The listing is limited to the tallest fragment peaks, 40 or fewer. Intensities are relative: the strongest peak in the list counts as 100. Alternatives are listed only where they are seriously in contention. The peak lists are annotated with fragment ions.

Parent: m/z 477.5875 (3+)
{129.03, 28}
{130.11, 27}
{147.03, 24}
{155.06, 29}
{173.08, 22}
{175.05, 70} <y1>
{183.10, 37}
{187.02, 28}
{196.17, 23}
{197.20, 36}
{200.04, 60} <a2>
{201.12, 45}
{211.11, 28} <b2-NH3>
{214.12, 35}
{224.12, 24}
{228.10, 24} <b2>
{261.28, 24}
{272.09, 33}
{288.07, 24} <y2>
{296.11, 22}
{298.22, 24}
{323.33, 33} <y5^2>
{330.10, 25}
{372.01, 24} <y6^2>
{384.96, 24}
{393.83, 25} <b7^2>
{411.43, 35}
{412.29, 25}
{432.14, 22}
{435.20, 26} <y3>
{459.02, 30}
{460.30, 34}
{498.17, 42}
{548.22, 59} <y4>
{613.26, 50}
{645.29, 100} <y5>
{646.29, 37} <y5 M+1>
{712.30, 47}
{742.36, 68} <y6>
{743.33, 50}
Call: NLEAM[Oxidation]NPPLFLR (high, 99%)
PTMs: oxidation on M5
Monoisotopic mass: 1429.7388 Da
Explained intensity: 41%
Protein match: Ubiquitin conjugation factor E4 A (Ube4a, Q6P7A2)
Residues: 775-786
Neutral mass: 1429.741 Da
Residues whose order the peaks leave open: N1-L2, E3-N6

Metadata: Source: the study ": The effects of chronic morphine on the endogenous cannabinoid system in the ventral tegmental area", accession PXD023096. Derived from Rattus norvegicus. Ventral tegmental area tissue was lysed in RIPA buffer; 100 µg protein was run on SDS-PAGE, each lane cut into 7 slices, in-gel trypsin digested and C18 desalted. NanoLC-ESI-MS/MS in positive mode on an Orbitrap Fusion Lumos; label-free quantification in Progenesis QI. Sample details: strain: Sprague Dawley; material: ventral tegmental area tissue; extract: RIPA lysate, SDS-PAGE in-gel trypsin digest. Measured on Orbitrap Fusion Lumos. Fragment masses are of low resolution, good to about 0.5 m/z.